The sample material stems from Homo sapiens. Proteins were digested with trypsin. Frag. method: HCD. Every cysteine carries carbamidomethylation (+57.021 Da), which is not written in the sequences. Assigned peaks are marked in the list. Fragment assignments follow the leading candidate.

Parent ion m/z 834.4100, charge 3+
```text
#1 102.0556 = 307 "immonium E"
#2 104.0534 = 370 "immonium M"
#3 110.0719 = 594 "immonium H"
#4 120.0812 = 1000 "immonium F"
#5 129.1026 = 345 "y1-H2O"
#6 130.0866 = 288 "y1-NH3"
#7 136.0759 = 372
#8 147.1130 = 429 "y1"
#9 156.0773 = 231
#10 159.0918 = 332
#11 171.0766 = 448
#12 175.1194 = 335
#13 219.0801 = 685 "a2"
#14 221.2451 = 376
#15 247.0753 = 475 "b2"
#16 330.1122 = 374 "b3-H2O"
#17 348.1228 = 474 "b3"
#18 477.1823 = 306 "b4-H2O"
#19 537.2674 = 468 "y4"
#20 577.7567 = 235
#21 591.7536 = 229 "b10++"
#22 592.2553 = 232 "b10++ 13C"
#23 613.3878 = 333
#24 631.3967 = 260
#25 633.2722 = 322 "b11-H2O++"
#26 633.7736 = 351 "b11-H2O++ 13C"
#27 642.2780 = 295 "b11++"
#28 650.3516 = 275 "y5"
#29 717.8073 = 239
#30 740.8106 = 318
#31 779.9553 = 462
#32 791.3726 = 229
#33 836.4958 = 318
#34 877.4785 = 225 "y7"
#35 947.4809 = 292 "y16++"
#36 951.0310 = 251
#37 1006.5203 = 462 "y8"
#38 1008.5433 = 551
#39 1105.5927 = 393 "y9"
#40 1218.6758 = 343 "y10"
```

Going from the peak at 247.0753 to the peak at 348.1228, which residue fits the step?
The match is threonine (T): gap 101.0475, residue mass 101.0477.

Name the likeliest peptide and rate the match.
DMTFIHEGNHTLVENLINFEK
Assignment confidence: 99%
Runners-up: none

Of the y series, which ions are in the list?
y1, y4, y5, y7, y8, y9, y10 and y16.

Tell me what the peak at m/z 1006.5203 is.
The ion y8 accounts for m/z 1006.5203: the last 8 residues (ENLINFEK), charge 1+.